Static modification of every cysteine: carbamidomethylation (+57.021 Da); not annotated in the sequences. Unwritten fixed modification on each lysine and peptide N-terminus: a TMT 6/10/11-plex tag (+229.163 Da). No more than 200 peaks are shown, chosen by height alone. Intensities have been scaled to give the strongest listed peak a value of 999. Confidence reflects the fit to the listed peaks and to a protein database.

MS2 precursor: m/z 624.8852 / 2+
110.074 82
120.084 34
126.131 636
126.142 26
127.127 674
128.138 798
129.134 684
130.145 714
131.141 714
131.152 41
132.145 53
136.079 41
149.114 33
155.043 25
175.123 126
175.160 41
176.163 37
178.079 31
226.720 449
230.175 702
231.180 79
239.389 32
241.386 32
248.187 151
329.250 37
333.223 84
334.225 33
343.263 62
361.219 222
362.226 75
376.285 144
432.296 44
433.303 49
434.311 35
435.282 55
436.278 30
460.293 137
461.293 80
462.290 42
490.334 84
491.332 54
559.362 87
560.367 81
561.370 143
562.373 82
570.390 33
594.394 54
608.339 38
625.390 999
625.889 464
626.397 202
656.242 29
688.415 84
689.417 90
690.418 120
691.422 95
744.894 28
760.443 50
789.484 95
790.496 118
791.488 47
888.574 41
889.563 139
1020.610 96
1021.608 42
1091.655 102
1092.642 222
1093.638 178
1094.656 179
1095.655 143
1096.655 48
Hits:
- MVVEAGGK (high, 99%)
Mass error: +19.6 ppm; Bonds covered: 7 of 7; Specificity: one end was not made by the enzyme; Residues whose order the peaks leave open: none
Assigned peaks: reporter ion = 126.131 | reporter ion = 127.127 | reporter ion = 128.138 | reporter ion = 129.134 | reporter ion = 130.145 | reporter ion = 131.141 | reporter ion = 131.152 | reporter ion isotope = 132.145 | tag ion = 230.175 | tag ion isotope = 231.180 | a1 = 333.223 | a1 isotope = 334.225 | b1 = 361.219 | b1 isotope = 362.226 | y1 = 376.285 | a2 = 432.296 | y2 = 433.303 | y7-NH3++ = 436.278 | b2 = 460.293 | b2 isotope = 461.293 | b2 2nd isotope = 462.290 | y3 = 490.334 | y3 isotope = 491.332 | b3 = 559.362 | y4 = 561.370 | y4 isotope = 562.373 | b4 = 688.415 | y5 = 690.418 | y5 isotope = 691.422 | y6 = 789.484 | y7 = 888.574

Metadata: The sample was prepared from Arabidopsis thaliana. Digestion was done with trypsin. Acquisition: HCD on Q Exactive.